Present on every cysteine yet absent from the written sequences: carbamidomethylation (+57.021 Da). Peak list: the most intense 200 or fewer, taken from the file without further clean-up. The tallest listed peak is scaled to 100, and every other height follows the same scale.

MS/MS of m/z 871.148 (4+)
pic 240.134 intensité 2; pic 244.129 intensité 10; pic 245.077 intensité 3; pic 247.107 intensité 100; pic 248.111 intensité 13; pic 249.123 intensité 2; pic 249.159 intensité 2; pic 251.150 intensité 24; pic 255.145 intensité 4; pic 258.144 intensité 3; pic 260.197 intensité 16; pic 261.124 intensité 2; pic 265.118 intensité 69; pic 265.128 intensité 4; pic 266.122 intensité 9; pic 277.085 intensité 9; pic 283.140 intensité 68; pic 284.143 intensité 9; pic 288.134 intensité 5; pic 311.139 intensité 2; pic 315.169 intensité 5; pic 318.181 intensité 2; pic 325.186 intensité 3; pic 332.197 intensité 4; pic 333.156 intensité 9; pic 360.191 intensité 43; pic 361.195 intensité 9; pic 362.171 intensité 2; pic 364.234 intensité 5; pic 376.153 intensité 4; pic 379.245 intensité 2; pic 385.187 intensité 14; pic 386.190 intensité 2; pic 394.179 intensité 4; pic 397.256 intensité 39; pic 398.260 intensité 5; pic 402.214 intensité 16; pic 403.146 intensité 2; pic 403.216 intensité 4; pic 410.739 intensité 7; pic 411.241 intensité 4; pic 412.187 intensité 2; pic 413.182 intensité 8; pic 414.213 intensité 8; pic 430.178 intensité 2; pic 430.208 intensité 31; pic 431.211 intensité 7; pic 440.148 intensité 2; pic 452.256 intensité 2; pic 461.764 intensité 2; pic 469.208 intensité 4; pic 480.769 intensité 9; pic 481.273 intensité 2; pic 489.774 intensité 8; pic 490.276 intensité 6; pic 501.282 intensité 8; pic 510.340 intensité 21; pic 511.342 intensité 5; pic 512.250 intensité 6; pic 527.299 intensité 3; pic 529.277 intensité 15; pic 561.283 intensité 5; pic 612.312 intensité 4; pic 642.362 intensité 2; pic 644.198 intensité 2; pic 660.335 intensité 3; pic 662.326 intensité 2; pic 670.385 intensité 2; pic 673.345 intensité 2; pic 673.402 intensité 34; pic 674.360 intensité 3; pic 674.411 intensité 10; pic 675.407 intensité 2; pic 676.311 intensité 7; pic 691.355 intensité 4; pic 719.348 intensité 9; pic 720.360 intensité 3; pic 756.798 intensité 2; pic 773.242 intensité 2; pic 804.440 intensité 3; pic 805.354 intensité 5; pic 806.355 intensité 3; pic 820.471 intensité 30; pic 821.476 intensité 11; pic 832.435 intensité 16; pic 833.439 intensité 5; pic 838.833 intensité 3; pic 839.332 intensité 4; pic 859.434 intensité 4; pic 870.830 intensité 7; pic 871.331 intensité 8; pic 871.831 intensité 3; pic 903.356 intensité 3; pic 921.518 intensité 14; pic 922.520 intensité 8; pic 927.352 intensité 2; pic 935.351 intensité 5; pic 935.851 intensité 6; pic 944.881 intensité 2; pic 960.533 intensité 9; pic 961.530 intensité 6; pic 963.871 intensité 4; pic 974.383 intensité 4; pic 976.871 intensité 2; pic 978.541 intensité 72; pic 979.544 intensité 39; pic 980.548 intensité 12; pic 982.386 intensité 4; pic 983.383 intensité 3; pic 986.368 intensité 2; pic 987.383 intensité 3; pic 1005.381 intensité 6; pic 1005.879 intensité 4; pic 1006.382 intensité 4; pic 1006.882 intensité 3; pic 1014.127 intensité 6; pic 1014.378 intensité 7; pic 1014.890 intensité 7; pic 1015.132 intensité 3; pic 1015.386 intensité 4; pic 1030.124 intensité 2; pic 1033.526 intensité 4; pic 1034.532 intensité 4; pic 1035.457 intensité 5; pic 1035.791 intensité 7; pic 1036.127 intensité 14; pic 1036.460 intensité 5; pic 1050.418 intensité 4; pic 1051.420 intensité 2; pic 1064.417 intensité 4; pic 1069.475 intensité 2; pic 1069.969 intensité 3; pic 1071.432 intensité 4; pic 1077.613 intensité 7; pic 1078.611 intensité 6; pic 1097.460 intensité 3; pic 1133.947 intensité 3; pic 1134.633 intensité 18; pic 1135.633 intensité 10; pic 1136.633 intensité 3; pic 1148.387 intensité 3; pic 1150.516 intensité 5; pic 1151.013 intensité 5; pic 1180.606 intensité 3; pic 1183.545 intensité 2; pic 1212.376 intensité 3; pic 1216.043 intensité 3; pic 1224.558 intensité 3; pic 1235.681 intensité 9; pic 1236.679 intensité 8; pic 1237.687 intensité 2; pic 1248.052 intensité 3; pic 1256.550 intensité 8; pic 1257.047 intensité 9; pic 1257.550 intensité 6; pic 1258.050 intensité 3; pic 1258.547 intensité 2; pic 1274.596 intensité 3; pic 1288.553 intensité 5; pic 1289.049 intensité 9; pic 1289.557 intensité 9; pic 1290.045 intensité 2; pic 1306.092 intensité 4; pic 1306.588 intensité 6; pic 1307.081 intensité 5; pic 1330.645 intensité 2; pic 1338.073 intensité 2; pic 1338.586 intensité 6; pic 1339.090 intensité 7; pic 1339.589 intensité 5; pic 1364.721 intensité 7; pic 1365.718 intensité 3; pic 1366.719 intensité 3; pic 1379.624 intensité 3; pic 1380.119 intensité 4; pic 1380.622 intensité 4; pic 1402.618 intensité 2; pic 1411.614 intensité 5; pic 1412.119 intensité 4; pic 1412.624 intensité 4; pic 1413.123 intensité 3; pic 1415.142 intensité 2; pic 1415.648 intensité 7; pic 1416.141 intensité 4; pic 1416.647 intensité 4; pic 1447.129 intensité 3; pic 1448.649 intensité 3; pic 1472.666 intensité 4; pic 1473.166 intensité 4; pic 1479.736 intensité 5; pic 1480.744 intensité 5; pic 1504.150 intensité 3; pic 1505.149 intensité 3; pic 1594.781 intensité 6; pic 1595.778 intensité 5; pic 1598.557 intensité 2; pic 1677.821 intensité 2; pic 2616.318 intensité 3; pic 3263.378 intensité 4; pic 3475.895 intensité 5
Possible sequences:
  YTIPNAFVM[Oxidation]EYEEHM[Oxidation]DDETGVGTFYLHIK (high, 99%)
Modifications: oxidation on M9 and oxidation on M15; Formula: C157H225N35O51S2; Backbone bonds with an ion: 20 of 28; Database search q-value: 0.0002; Protein's organism: Roseburia intestinalis; Precursor neutral mass: 3480.563 Da
Identified fragments: 247.107 = b2-18, 978.541 = y8, 265.118 = b2, 283.140 = internal PNA, 360.191 = b3-18, 397.256 = y3, 979.544 = y8 M+1, 673.402 = y5, 430.208 = internal PNAF, 820.471 = y6, 251.150 = internal LH, 510.340 = y4, 1134.633 = y10, 260.197 = y2, 529.277 = internal PNAFV, 1036.127 = y26^3 M+2, 921.518 = y7, 248.111 = b2-18 M+1, 980.548 = y8 M+2, 821.476 = y6 M+1, 1135.633 = y10 M+1, 674.411 = y5 M+1, 1289.049 = y21^2 M+1, 1257.047 = y21-64^2 M+1, 266.122 = b2 M+1, 1289.557 = y21^2 M+2, 361.195 = b3-18 M+1, 284.143 = internal PNA M+1, 1235.681 = y11, 277.085 = internal M[Oxidation]E, 333.156 = internal NAF, 480.769 = y8-18^2, 960.533 = y8-18, 922.520 = y7 M+1, 489.774 = y8^2, 414.213 = internal YLH, 1236.679 = y11 M+1, 1256.550 = y21-64^2, 1077.613 = y9, 676.311 = internal PNAFVM[Oxidation], 1035.791 = y26^3 M+1, 1364.721 = y12, 410.739 = y6^2, 431.211 = internal PNAF M+1, 961.530 = y8-18 M+1, 1257.550 = y21-64^2 M+2, 1078.611 = y9 M+1, 1594.781 = y14, 490.276 = y8^2 M+1, 398.260 = y3 M+1, 1411.614 = y23^2, 1151.013 = y19^2 M+1, 315.169 = internal TGVG, 561.283 = internal FYLH, 1036.460 = y26^3 M+3, 364.234 = internal LHI, 1595.778 = y14 M+1, 1288.553 = y21^2, 511.342 = y4 M+1, 1479.736 = y13, 1150.516 = y19^2, 1035.457 = y26^3, 1480.744 = y13 M+1, 376.153 = internal VM[Oxidation]E, 1380.119 = y23-64^2 M+1, 1050.418 = b17-18^2, 394.179 = internal FVM[Oxidation], 1412.624 = y23^2 M+2, 411.241 = y6^2 M+1, 469.208 = internal GTFY, 1380.622 = y23-64^2 M+2, 1412.119 = y23^2 M+1, 1413.123 = y23^2 M+3, 1136.633 = y10 M+2, 1258.050 = y21-64^2 M+3, 325.186 = internal IPN, 258.144 = internal TGV, 1447.129 = y24^2, 245.077 = internal DE, 660.335 = b6, 1504.150 = y25^2, 1379.624 = y23-64^2, 527.299 = internal YLHI, 1365.718 = y12 M+1, 1366.719 = y12 M+2, 481.273 = y8-18^2 M+1, 249.123 = internal TF, 311.139 = internal FY, 1415.142 = y24-64^2, 1237.687 = y11 M+2, 1402.618 = y23-18^2, 379.245 = y3-18, 240.134 = internal TGV-18, 318.181 = internal AFV, 1677.821 = y15-64, 440.148 = internal M[Oxidation]EY, 452.256 = y7-18^2, 412.187 = internal TFY, 403.146 = internal DETG

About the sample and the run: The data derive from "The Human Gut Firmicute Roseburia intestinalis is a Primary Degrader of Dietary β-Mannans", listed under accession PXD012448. The sample under study is from Roseburia intestinalis L1-82. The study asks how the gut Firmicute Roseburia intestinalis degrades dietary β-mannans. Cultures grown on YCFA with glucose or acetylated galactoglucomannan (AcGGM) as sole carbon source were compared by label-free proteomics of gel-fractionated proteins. Conditions of this sample: strain: L1-82; genome: PRJNA30005; medium: YCFA with 0.5% acetylated galactoglucomannan; time: mid-exponential phase. Proteolysis: trypsin. The fragmentation method was HCD, and the measurements were made on Q Exactive.